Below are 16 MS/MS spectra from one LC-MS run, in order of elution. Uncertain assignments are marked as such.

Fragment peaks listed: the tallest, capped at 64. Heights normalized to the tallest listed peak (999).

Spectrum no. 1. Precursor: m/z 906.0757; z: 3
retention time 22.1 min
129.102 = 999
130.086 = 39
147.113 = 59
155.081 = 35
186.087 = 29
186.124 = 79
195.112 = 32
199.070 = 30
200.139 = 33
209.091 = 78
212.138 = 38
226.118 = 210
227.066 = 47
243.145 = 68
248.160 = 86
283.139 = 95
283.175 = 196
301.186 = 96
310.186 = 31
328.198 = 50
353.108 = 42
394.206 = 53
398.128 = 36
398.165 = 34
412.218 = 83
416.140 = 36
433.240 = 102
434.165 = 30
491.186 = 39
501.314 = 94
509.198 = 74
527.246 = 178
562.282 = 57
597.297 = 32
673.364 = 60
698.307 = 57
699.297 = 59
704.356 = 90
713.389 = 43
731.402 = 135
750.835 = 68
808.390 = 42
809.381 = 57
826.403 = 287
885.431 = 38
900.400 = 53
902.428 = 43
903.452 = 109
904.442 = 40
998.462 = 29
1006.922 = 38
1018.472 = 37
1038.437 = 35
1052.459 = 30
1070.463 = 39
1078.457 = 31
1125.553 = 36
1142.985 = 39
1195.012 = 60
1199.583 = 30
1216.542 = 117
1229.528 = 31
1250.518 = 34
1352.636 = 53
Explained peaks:
* 129.102 = y1-H2O
* 130.086 = y1-NH3
* 147.113 = y1
* 200.139 = b2
* 248.160 = y2
* 310.186 = b3-H2O
* 328.198 = b3
* 433.240 = y4
* 562.282 = y5
* 704.356 = y7
* 750.835 = b15++
* 900.400 = p-NH3+++
* 1006.922 = b21++
* 1038.437 = y21++
* 1195.012 = y25++
* 1216.542 = y13
* 1229.528 = b13
* 1250.518 = y26-NH3++
Sequence: KAQGGQASEEGADRN(+0.98)GGPGEDAAEGQTK
Confidence: 90%
Also possible: none close
Mass error: +3.1 ppm

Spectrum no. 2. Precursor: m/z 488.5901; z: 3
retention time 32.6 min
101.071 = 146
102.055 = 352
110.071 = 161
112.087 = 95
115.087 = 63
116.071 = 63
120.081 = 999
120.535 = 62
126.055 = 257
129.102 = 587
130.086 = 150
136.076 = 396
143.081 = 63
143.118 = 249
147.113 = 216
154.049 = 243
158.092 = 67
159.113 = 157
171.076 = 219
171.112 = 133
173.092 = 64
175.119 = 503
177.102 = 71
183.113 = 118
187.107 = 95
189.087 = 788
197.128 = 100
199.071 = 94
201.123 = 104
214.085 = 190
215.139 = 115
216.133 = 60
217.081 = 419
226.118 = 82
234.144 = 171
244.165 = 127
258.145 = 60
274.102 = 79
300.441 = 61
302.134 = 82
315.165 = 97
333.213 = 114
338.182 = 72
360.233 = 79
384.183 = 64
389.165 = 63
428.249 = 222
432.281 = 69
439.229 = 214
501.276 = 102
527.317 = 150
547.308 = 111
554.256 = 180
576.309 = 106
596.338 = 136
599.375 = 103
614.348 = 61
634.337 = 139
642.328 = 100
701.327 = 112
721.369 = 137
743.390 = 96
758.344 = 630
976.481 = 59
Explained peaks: none made
Sequence: not identified

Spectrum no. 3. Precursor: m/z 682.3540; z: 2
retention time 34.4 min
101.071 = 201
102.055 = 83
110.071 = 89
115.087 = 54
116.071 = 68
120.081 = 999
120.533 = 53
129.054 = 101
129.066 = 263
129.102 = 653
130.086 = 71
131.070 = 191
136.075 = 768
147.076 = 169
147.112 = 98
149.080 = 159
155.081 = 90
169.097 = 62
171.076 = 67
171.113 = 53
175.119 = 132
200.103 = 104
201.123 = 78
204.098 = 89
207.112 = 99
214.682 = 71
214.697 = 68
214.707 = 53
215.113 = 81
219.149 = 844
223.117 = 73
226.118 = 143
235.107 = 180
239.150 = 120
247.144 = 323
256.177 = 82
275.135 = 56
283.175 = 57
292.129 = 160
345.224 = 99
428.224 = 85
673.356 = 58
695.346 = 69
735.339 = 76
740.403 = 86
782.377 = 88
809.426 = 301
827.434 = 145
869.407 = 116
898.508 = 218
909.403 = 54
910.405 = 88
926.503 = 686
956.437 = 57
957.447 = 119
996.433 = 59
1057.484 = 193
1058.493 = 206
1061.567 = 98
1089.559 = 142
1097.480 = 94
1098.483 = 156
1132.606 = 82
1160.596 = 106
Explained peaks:
* 129.066 = y2-H2O
* 136.075 = imm(Y)
* 147.076 = y2
* 200.103 = int(AGA)
* 204.098 = y3
* 239.150 = b2-NH3
* 256.177 = b2
* 275.135 = y4
* 292.129 = int(YAG)
* 740.403 = b8
* 809.426 = b9-H2O
* 827.434 = b9
* 898.508 = a10
* 926.503 = b10
* 1061.567 = a11
* 1089.559 = b11
* 1132.606 = a12
* 1160.596 = b12
Sequence: VRPASSAASVYAGAG
Confidence: 99%
Also possible: none close
Mass error: +3.1 ppm

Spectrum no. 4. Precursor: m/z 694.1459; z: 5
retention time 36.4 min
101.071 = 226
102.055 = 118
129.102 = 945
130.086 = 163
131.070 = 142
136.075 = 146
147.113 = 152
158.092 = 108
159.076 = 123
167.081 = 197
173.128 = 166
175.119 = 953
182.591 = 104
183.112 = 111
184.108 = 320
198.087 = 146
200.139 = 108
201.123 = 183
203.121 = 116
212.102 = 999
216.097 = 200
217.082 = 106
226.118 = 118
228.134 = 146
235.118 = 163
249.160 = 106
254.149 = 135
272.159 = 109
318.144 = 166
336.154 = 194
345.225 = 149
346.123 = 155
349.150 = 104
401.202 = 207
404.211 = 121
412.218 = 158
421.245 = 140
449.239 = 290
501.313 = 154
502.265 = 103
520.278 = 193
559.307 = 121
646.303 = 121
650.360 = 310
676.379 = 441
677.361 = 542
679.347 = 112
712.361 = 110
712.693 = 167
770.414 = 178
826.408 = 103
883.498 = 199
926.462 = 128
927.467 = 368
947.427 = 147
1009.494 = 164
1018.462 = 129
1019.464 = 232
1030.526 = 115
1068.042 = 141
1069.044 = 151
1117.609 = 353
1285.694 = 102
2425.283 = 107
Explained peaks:
* 101.071 = imm(Q)
* 102.055 = imm(E)
* 129.102 = y1-H2O
* 130.086 = y1-NH3
* 147.113 = y1
* 173.128 = a2
* 183.112 = b2-H2O
* 198.087 = int(GAS-H2O)
* 200.139 = y2-H2O
* 201.123 = b2
* 216.097 = int(GAS)
* 226.118 = int(PGA)
* 254.149 = b3-H2O
* 272.159 = b3
* 412.218 = b5-H2O
* 502.265 = y10-NH3++
* 559.307 = y11++
* 646.303 = b7
* 712.361 = y22+++
* 712.693 = y22+++ isotope
* 770.414 = y8
* 883.498 = y9
* 1019.464 = b11
* 1068.042 = y22++
* 1117.609 = y11
* 1285.694 = y13
Sequence: LSAASSEASSQVPNPGASGTQHNPAPHISAHASVAK with an M+3 precursor
Confidence: 80%
Also possible: LSAASSEASSQVPN(+0.98)PGASGTQHNPAPHISAHASVAK with an M+2 precursor, probability 5%

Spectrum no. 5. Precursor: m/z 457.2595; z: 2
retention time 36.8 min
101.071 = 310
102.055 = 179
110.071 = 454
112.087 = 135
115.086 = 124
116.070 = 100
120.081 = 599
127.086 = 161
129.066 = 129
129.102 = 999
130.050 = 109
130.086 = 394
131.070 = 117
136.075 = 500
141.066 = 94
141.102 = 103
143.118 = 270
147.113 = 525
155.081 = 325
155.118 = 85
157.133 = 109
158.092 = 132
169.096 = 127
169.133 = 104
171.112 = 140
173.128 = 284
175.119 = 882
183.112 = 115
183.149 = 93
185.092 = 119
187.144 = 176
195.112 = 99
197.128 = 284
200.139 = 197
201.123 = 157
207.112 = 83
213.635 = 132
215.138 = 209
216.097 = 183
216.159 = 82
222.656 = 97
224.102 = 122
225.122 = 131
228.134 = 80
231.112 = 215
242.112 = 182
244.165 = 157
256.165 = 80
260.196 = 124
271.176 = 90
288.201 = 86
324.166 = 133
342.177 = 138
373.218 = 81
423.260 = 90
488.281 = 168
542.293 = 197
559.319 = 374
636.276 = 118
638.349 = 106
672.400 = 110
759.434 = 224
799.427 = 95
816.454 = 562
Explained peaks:
* 102.055 = imm(E)
* 112.087 = imm(R-NH3)
* 127.086 = a2
* 155.081 = b2
* 158.092 = y1-NH3
* 175.119 = y1
* 224.102 = b3-H2O
* 242.112 = b3
* 256.165 = int(LAA)
* 488.281 = y4
* 542.293 = y5-NH3
* 559.319 = y5
* 672.400 = y6
* 759.434 = y7
* 799.427 = y8-NH3
* 816.454 = y8
Sequence: PGSLAALER
Confidence: 98%
Also possible: none close
Mass error: +1.7 ppm

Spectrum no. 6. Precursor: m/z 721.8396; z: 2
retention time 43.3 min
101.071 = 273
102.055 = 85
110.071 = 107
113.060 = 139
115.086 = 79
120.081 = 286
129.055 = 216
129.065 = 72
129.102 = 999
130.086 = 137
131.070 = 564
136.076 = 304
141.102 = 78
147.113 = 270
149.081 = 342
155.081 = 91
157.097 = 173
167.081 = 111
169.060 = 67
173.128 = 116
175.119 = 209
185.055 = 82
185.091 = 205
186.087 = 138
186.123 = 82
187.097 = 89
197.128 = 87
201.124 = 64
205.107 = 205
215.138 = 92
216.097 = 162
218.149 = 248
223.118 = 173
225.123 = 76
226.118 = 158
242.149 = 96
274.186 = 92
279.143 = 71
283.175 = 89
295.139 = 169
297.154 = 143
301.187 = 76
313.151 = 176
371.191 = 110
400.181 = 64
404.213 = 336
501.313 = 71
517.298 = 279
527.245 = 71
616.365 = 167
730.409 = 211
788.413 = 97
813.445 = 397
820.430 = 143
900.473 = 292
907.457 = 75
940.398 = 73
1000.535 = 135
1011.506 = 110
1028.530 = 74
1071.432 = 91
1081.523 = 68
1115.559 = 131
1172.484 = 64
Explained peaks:
* 101.071 = imm(Q)
* 102.055 = imm(E)
* 129.102 = y1-H2O
* 130.086 = y1-NH3
* 147.113 = y1
* 201.124 = y2-NH3
* 218.149 = y2
* 279.143 = int(T(-18.01)NV-H2O)
* 295.139 = int(PSQ-H2O)
* 297.154 = int(T(-18.01)NV)
* 313.151 = int(PSQ)
* 371.191 = int(LGEA)
* 400.181 = int(PSQS)
* 404.213 = y4
* 517.298 = y5
* 616.365 = y6
* 730.409 = y7
* 813.445 = y8
* 900.473 = y9
* 1011.506 = y10-NH3
* 1028.530 = y10
* 1115.559 = y11
Sequence: DDPSQST(-18.01)NVLGEAK
Confidence: 85%
Also possible: anything else, probability 15%
Mass error: -2.7 ppm

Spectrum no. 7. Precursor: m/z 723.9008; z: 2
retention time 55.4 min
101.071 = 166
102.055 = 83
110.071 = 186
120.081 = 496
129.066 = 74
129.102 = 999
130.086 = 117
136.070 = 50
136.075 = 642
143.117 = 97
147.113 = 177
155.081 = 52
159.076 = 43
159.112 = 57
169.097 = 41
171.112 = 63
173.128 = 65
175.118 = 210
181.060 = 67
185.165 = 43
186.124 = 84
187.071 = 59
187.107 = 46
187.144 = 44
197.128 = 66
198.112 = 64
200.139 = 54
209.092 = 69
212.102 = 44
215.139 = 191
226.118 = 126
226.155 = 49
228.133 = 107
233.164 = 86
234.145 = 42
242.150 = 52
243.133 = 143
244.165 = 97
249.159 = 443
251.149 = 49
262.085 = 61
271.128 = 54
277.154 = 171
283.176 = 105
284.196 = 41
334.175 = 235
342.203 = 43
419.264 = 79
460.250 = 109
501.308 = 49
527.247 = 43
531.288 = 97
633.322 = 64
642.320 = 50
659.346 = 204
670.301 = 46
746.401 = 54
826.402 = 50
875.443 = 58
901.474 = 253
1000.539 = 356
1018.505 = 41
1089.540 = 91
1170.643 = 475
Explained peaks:
* 101.071 = imm(Q)
* 136.075 = imm(Y)
* 175.118 = y1
* 242.150 = int(AGL)
* 249.159 = a2
* 277.154 = b2
* 284.196 = int(IGI)
* 334.175 = b3
* 460.250 = y4
* 531.288 = y5
* 642.320 = y6-NH3
* 659.346 = y6
* 901.474 = y7
* 1000.539 = y8
* 1170.643 = y10
Sequence: YIGIVK(+114.03)QAGLDR
Confidence: 90%
Also possible: none close
Mass error: -0.5 ppm

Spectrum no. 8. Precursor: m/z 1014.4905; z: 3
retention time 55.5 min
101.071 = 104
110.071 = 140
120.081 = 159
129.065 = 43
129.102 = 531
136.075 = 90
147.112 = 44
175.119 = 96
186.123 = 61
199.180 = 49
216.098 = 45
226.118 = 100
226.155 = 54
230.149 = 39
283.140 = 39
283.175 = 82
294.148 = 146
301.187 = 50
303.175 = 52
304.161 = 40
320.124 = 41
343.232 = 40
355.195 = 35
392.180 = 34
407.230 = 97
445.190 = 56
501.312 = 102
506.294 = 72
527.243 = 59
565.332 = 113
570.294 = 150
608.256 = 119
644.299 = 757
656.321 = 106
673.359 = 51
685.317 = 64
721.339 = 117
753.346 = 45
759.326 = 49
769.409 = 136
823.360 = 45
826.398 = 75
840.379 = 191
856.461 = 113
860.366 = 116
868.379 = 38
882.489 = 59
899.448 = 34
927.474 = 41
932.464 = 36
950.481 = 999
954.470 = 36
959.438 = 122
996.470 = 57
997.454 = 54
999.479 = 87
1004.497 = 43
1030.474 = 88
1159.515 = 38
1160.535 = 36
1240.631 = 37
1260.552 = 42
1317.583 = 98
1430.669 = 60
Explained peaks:
* 101.071 = imm(Q)
* 175.119 = y1
* 283.140 = int(PQG)
* 304.161 = y2
* 355.195 = int(PKE)
* 644.299 = y6
* 656.321 = int(PKETEA)
* 759.326 = y7
* 823.360 = b8-NH3
* 840.379 = b8
* 860.366 = y8
* 959.438 = y9
* 996.470 = b19-NH3++
* 1030.474 = y10
* 1159.515 = y11
* 1260.552 = y12
* 1317.583 = y13
* 1430.669 = y14
Sequence: SPQGQNEVPKETEAILGTEAVTDPGGEER with an M+3 precursor
Confidence: 90%
Also possible: none close

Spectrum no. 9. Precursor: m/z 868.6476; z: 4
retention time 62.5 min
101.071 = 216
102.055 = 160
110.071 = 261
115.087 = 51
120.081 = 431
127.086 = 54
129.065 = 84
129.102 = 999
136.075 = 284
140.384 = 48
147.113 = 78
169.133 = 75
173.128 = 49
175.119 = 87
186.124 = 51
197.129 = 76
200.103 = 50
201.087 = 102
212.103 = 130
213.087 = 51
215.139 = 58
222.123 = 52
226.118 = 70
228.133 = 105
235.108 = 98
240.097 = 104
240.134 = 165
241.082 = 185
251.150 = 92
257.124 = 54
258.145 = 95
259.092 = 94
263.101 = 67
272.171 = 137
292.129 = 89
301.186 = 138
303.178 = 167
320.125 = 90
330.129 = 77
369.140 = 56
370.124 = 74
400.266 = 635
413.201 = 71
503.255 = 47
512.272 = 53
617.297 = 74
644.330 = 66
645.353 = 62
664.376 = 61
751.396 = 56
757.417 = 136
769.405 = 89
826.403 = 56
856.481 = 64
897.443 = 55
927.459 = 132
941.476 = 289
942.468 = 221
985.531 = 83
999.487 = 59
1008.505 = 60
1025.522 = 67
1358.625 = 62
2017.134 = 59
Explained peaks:
* 101.071 = imm(Q)
* 102.055 = a1
* 129.102 = y1-H2O
* 147.113 = y1
* 240.134 = b2-H2O
* 258.145 = b2
* 330.129 = int(EEA)
* 400.266 = y3
* 413.201 = int(PVTD)
* 512.272 = int(PVTDV)
* 644.330 = y5
* 751.396 = b7-H2O
* 757.417 = y6
* 769.405 = b7
* 856.481 = y7
* 985.531 = y8
* 1008.505 = b9-NH3
* 1025.522 = b9
* 1358.625 = y11
Sequence: EKPVTDVQQEEEAEEELEDEEEVIEDPRK with an M+1 precursor
Confidence: 85%
Also possible: anything else, probability 15%

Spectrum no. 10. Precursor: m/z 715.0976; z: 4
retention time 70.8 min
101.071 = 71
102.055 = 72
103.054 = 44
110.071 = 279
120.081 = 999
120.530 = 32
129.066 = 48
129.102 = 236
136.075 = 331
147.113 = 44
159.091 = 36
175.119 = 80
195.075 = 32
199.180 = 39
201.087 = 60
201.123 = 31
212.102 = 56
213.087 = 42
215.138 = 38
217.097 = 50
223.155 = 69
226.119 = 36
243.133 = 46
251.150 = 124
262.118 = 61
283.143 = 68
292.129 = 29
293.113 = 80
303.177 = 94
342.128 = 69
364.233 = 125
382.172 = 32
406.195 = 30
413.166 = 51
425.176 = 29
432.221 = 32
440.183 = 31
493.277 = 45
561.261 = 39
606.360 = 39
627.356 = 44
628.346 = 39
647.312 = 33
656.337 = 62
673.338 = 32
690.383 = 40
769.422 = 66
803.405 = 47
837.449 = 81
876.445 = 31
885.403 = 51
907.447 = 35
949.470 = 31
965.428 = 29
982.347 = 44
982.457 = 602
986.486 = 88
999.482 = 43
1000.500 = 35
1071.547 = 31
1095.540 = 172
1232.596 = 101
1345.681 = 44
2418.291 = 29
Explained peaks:
* 101.071 = imm(Q)
* 102.055 = imm(E)
* 110.071 = imm(H)
* 120.081 = imm(F)
* 136.075 = imm(Y)
* 175.119 = y1
* 195.075 = int(PN(-17.03))
* 215.138 = int(EI-CO)
* 223.155 = int(LH-CO)
* 243.133 = int(EI)
* 251.150 = int(LH)
* 262.118 = b2
* 293.113 = int(YE)
* 303.177 = y2
* 364.233 = int(ILH)
* 382.172 = int(AFY)
* 406.195 = int(YEI)
* 432.221 = y3
* 440.183 = int(FYE)
* 493.277 = int(EILH)
* 561.261 = y4
* 647.312 = b5
* 673.338 = y11++
* 885.403 = y7
* 949.470 = y15++
* 965.428 = y8-NH3
* 982.457 = y8
* 1095.540 = y9
* 1232.596 = y10
* 1345.681 = y11
Sequence: FNKEQQNAFYEILHLPN(-17.03)LNEEQR
Confidence: 35%
Also possible: FNKEQQNAFYEILHLPNLN(-17.03)EEQR, probability 35%; anything else, probability 30%

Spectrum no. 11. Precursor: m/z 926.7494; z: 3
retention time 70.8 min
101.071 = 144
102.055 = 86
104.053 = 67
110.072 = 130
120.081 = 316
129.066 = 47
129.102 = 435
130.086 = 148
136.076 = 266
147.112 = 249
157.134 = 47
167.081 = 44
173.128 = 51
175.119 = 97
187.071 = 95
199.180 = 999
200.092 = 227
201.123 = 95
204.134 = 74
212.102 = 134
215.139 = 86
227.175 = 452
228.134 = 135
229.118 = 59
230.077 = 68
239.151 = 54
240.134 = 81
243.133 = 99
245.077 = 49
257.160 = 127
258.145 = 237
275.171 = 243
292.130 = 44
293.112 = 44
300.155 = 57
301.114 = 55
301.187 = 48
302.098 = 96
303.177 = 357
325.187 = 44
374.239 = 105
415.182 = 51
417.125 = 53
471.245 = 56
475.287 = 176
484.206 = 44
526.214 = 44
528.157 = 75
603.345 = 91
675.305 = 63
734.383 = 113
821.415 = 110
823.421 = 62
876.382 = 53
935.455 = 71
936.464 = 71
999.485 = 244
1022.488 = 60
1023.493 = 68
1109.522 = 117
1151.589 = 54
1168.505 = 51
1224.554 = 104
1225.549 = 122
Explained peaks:
* 101.071 = imm(Q)
* 102.055 = imm(E)
* 104.053 = imm(M)
* 120.081 = imm(F)
* 129.102 = y1-H2O
* 130.086 = y1-NH3
* 147.112 = y1
* 173.128 = int(SL-CO)
* 187.071 = int(GE)
* 199.180 = a2
* 201.123 = int(SL)
* 215.139 = int(LE-CO)
* 227.175 = b2
* 228.134 = int(LN)
* 229.118 = int(LD)
* 243.133 = int(LE)
* 245.077 = int(ED)
* 257.160 = y2-H2O
* 258.145 = y2-NH3
* 275.171 = y2
* 300.155 = int(ALD)
* 302.098 = int(EDG)
* 374.239 = y3
* 415.182 = int(LEDG)
* 417.125 = int(DGED)
* 471.245 = b4
* 475.287 = y4
* 603.345 = y5
* 734.383 = y6
* 821.415 = y7
* 935.455 = y8
* 936.464 = y8 isotope
* 1022.488 = y9
* 1023.493 = y9 isotope
* 1109.522 = y10
* 1224.554 = y11
* 1225.549 = y11 isotope
Sequence: LLEDGEDFSLNDALDSSNSMQTVQK plus a sodium ion in place of a proton (+21.982 Da), site not determined
Confidence: 90%
Also possible: none close

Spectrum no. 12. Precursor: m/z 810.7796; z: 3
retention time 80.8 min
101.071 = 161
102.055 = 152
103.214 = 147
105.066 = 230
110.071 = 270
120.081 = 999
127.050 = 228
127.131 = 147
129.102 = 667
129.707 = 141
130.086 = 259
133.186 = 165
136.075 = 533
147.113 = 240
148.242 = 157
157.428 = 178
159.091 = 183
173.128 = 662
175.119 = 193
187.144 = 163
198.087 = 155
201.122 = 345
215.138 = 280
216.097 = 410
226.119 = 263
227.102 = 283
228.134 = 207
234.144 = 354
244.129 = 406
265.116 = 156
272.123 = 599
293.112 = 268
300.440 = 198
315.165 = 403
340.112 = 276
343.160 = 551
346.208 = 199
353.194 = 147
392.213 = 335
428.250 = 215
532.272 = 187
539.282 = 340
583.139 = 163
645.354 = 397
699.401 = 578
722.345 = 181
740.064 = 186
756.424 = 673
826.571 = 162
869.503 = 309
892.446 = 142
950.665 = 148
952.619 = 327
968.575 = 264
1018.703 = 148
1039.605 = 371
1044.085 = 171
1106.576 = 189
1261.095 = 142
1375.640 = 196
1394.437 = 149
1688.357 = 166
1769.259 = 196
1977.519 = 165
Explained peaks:
* 101.071 = imm(Q)
* 110.071 = imm(H)
* 129.102 = y1-H2O
* 130.086 = y1-NH3
* 147.113 = y1
* 228.134 = int(GVA)
* 234.144 = y2
* 244.129 = a3
* 272.123 = b3
* 315.165 = a4
* 343.160 = b4
* 392.213 = y4
* 539.282 = b6-H2O
* 699.401 = y7
* 756.424 = y8
* 869.503 = y9
* 968.575 = y10
* 1039.605 = y11
Sequence: N(+0.98)GVALTILDQDHIAVLGPPLSASK
Confidence: 90%
Also possible: none close
Mass error: +0.2 ppm

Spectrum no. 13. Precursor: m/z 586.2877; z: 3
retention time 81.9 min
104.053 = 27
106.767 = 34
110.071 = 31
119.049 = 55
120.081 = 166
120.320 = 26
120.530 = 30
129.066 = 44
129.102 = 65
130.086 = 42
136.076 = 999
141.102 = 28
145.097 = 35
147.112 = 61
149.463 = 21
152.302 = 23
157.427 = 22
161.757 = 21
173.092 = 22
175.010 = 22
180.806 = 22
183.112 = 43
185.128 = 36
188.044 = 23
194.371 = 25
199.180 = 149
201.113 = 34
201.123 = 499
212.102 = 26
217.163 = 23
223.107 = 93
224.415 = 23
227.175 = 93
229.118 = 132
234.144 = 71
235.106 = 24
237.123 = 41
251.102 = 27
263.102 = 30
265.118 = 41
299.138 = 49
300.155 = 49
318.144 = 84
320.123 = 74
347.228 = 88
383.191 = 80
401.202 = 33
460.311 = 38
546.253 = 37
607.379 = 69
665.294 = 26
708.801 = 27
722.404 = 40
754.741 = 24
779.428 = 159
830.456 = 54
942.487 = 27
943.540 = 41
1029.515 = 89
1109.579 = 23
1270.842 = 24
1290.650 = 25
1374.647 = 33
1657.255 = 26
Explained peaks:
* 120.081 = imm(F)
* 129.102 = y1-H2O
* 130.086 = y1-NH3
* 136.076 = imm(Y)
* 145.097 = int(AT-CO)
* 147.112 = y1
* 173.092 = int(AT)
* 185.128 = int(LA)
* 199.180 = int(LL-CO)
* 201.123 = a2
* 223.107 = int(YS-CO)
* 227.175 = int(LL)
* 229.118 = b2
* 234.144 = y2
* 235.106 = int(DF-CO)
* 237.123 = int(TY-CO)
* 251.102 = int(YS)
* 263.102 = int(DF)
* 265.118 = int(TY)
* 300.155 = b3
* 320.123 = int(GDF)
* 347.228 = y3
* 383.191 = b4-H2O
* 401.202 = b4
* 460.311 = y4
* 546.253 = b5-H2O
* 607.379 = y5
* 722.404 = y6
* 779.428 = y7
* 942.487 = y8
* 1029.515 = y9
Sequence: DLATYYSYGDFLLSK with an M+1 precursor
Confidence: 99%
Also possible: none close

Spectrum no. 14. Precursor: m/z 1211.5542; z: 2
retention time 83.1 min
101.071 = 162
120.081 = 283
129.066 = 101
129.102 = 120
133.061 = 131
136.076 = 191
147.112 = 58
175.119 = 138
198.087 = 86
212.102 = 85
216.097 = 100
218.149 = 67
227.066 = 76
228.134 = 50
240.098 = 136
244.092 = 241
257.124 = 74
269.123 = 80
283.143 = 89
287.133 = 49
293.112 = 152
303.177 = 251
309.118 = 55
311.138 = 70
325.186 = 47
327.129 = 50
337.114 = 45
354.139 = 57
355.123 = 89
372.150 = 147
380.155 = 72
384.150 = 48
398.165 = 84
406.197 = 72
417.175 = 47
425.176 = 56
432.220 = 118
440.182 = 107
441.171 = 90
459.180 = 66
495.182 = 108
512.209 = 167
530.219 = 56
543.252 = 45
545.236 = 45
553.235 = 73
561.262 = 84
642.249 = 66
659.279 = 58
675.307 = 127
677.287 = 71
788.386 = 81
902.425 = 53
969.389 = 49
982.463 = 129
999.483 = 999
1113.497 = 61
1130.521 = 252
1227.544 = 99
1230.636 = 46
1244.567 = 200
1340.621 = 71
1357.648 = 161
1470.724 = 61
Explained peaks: none made
Sequence: unassigned

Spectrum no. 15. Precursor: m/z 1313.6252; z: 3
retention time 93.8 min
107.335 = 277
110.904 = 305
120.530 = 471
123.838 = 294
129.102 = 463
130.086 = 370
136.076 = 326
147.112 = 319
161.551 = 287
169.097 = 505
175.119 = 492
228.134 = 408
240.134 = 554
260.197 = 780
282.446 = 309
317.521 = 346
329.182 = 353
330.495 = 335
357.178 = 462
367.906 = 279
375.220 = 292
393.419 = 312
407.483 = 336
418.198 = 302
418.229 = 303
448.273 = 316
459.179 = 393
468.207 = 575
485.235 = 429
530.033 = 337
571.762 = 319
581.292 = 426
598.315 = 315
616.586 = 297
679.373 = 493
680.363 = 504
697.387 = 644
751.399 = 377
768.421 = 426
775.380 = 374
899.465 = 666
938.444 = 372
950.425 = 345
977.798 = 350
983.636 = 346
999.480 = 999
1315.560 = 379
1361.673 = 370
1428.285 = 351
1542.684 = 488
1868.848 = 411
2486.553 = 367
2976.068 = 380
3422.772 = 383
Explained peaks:
* 129.102 = y1-H2O
* 130.086 = y1-NH3
* 136.076 = imm(Y)
* 147.112 = y1
* 169.097 = int(PA)
* 228.134 = int(VQ)
* 240.134 = int(PAA)
* 260.197 = y2
* 329.182 = int(TQV)
* 357.178 = int(LQD)
* 375.220 = y3
* 468.207 = b4-NH3
* 485.235 = b4
* 581.292 = b5-NH3
* 598.315 = b5
* 679.373 = b6-H2O
* 680.363 = b6-NH3
* 697.387 = b6
* 751.399 = b7-NH3
* 768.421 = b7
* 775.380 = y7
* 899.465 = b8
* 938.444 = y8
* 1315.560 = y11
* 1542.684 = b14
* 1868.848 = y17
Sequence: QLQDLVAMVQDDDATQVVVPAASNLDDFYAAEEDIK with an M+2 precursor
Confidence: 75%
Also possible: QLQDLVAMVQDDDATQ(+0.98)VVVPAASNLDDFYAAEEDIK with an M+1 precursor, probability 5%; QLQDLVAMVQ(+0.98)DDDATQVVVPAASNLDDFYAAEEDIK with an M+1 precursor, probability 5%

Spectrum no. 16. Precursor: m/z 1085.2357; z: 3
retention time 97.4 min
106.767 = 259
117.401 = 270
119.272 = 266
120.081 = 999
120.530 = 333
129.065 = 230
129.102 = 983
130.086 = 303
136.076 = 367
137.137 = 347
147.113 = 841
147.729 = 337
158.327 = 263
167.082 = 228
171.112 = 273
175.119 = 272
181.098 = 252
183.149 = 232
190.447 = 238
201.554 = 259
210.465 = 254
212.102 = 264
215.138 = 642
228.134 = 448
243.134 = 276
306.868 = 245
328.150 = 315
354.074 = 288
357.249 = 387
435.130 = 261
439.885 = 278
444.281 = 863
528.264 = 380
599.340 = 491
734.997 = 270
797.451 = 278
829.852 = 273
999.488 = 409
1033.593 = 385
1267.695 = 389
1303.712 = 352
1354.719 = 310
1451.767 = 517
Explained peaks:
* 120.081 = imm(F)
* 129.102 = y1-H2O
* 130.086 = y1-NH3
* 147.113 = y1
* 328.150 = int(PET)
* 357.249 = y3
* 444.281 = y4
* 528.264 = int(PETLS)
* 599.340 = b5
* 1033.593 = y9
* 1267.695 = y11
* 1354.719 = y12
* 1451.767 = y13
Sequence: VKEELPETLSVLNFDSPSSFFESLISPIK with an M+1 precursor
Confidence: 80%
Also possible: VKEELPETLSVLN(+0.98)FDSPSSFFESLISPIK, probability 10%

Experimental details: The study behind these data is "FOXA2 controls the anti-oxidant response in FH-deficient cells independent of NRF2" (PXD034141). Species: Mus musculus. Recorded for this sample: strain: Fh1-/- clone 1 cell line; material: cells; genotype: Fh1 knockout; time: 48 hours culture; extract: RIME immunoprecipitation, on-bead tryptic digest. Digestion protease: trypsin. How were the spectra acquired? On Q Exactive HF, using HCD.